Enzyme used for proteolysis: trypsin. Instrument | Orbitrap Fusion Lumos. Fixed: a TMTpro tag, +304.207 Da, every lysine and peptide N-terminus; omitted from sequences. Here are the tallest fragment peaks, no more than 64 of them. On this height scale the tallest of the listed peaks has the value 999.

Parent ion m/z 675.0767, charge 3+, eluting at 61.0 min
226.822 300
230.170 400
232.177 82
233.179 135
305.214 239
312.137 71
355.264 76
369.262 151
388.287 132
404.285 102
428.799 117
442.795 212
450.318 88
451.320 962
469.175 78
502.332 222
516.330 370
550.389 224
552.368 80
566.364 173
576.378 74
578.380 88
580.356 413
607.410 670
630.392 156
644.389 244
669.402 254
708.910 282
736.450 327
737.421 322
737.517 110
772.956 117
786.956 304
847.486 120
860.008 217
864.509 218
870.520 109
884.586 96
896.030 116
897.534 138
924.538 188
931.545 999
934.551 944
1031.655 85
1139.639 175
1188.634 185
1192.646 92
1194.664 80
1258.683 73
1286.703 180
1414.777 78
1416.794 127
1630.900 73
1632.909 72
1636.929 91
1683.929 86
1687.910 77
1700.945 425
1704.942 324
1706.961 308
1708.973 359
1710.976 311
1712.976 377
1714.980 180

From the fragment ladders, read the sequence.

Precursor m/z 675.0767, charge 3+, neutral mass 2022.208 Da.

The y-ion series, read from the C-terminus, with a start of 19.018 (water plus a proton):
y1 451.320: +432.302 = K(+304.21)
y2 550.389: +99.069 = V
y3 607.410: +57.021 = G
y4 736.450: +129.040 = E
y5 864.509: +128.059 = Q
y7 1139.639: +275.130 = a gap consistent with F + Q
y8 1286.703: +147.064 = F
Remaining mass between the last y ion and MH+: 736.51 = K(+304.21) with the terminal +304.21

b ions, from the N-terminus, starting at a proton (1.007):
b1 737.517: +736.510 = K(+304.21) with the terminal +304.21
b2 884.586: +147.069 = F
b3 1031.655: +147.069 = F

Joining the ladders at b 1031.655 and y 864.509: 128.06 = Q

The match is the peptide KFFQQEGVK. Its calculated mass is 2022.208 Da.

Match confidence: 0.99
Assigned peaks: 451.320 is y1; 607.410 is y3; 580.356 is b4^2; 516.330 is b3^2; 736.450 is y4; 737.421 is b7^2; 786.956 is b8^2; 708.910 is b6^2; 669.402 is parent-NH3^3; 644.389 is b5^2; 305.214 is intact tag; 550.389 is y2; 864.509 is y5; 442.795 is b2^2; 1286.703 is y8; 1139.639 is y7; 369.262 is b1^2; 847.486 is y5-NH3; 737.517 is b1; 884.586 is b2; 1031.655 is b3